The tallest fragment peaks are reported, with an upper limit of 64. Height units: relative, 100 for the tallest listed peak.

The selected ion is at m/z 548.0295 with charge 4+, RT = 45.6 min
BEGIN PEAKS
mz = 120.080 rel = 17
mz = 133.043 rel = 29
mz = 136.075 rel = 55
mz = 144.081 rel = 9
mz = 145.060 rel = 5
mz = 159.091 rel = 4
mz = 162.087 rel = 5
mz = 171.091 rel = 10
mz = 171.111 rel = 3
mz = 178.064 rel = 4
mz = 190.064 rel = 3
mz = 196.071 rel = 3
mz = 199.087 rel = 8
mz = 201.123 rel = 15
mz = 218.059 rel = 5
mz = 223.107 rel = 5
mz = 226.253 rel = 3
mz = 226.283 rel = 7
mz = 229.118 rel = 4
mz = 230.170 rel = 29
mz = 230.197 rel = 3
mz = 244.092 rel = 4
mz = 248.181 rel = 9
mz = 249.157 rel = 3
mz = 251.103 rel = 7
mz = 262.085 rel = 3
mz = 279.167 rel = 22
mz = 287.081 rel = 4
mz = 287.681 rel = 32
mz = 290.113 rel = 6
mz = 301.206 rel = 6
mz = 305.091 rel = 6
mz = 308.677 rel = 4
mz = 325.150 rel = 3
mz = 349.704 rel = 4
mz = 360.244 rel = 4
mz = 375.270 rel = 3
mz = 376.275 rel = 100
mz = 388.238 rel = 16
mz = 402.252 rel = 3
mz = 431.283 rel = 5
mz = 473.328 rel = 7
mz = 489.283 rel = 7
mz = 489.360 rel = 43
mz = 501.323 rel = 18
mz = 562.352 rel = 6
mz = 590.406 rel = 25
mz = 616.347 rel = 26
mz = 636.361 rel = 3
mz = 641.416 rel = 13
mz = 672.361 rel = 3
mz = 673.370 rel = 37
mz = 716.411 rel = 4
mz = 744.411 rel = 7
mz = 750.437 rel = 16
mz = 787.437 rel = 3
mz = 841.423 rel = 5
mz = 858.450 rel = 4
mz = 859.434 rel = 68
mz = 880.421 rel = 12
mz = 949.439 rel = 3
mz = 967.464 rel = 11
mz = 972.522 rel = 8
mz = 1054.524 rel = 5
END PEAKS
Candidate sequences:
* [+229.1629]-ASLN[+0.9840]GADIYSGC[+57.0215]C[+57.0215]TLK[+229.1629] [0.99]
Calculated mass: 2188.0910 Da | Mass error: -1.0 ppm | Matched intensity: 71% | Cleavages seen: 13 of 15 | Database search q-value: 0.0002 | Protein: Heterogeneous nuclear ribonucleoprotein L (HNRNPL, P14866) | Protein positions: 249-264 | Taxon: Homo sapiens | Neutral mass: 2188.089 Da | Residues the ladder does not order: S10-C12
Peak identities: 376.275 -> y1+, 489.360 -> y2+, 590.406 -> y3+, 750.437 -> y4+, 1054.524 -> y7+, 301.206 -> b1+, 388.238 -> b2+, 501.323 -> b3+, 616.347 -> b4+, 673.370 -> b5+, 744.411 -> b6+, 859.434 -> b7+, 972.522 -> b8+, 841.423 -> b7-H2O+, 360.244 -> a2+, 473.328 -> a3+, 716.411 -> a6+, 145.060 -> int(SG), 190.064 -> int(GC[+57.0215]-CO), 201.123 -> int(SL), 218.059 -> int(GC[+57.0215]), 223.107 -> int(YS-CO), 229.118 -> int(LN[+0.9840]), 244.092 -> int(N[+0.9840]GA), 251.103 -> int(YS), 262.085 -> int(C[+57.0215]T), 287.081 -> int(SGC[+57.0215]-H2O), 305.091 -> int(SGC[+57.0215]), 133.043 -> immonium C(cam), 136.075 -> immonium Y, 230.170 -> whole tag

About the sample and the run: Derived from Homo sapiens. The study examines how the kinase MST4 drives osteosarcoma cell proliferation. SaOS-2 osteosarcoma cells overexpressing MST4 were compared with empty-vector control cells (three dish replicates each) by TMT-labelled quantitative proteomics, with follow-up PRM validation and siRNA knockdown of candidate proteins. The sample: strain: SaOS-2; material: osteosarcoma cells; tmt mix: MST4 overexpression and empty vector control, three replicates each. Proteins were cut into peptides with trypsin. How were the spectra acquired? On Orbitrap Fusion, using HCD.